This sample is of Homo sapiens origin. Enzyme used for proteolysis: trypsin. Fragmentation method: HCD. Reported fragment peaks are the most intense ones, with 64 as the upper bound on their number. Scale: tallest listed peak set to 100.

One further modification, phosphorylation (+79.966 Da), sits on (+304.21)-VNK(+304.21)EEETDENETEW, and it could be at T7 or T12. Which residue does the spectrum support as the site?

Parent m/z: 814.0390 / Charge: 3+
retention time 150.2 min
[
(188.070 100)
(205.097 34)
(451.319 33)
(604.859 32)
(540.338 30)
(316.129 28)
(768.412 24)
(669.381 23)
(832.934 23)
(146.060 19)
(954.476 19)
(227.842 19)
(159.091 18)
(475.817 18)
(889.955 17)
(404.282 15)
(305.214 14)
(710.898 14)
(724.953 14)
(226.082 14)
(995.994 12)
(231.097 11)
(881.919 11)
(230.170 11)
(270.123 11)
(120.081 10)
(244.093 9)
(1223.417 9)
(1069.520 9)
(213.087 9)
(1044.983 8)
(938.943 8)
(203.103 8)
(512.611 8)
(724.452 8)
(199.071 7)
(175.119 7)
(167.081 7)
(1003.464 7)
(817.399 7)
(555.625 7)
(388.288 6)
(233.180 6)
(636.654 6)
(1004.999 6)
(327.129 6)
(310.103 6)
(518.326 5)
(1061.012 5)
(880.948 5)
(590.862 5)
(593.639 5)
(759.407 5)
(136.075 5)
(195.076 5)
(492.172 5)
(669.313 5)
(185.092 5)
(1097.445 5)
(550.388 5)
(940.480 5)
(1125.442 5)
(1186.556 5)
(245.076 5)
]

The modification is located at T7, i.e. (+304.21)-VNK(+304.21)EEET(+79.97)DENETEW. The evidence from b9^2 at 881.919, b10^2 at 938.943 and b11^2 at 1003.464 fits T7 and not T12.

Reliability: very strong, 99%
Peak assignments: y1 = 205.097, b5^2 = 604.859, b4^2 = 540.338, y2-H2O = 316.129, b8-H3PO4^2 = 768.412, b6^2 = 669.381, b9-H3PO4^2 = 832.934, b11-H3PO4^2 = 954.476, immonium W = 159.091, b3^2 = 475.817, b10-H3PO4^2 = 889.955, b1 = 404.282, whole tag = 305.214, b7-H3PO4^2 = 710.898, internal EN-H2O = 226.082, internal ET = 231.097, b9^2 = 881.919, internal EN = 244.093, b13-H3PO4^2 = 1069.520, internal ET-H2O = 213.087, b12-H2O^2 = 1044.983, b10^2 = 938.943, internal ET-CO = 203.103, b11^2 = 1003.464, b8^2 = 817.399, b12-H3PO4^2 = 1004.999, b2 = 518.326, internal DE = 245.076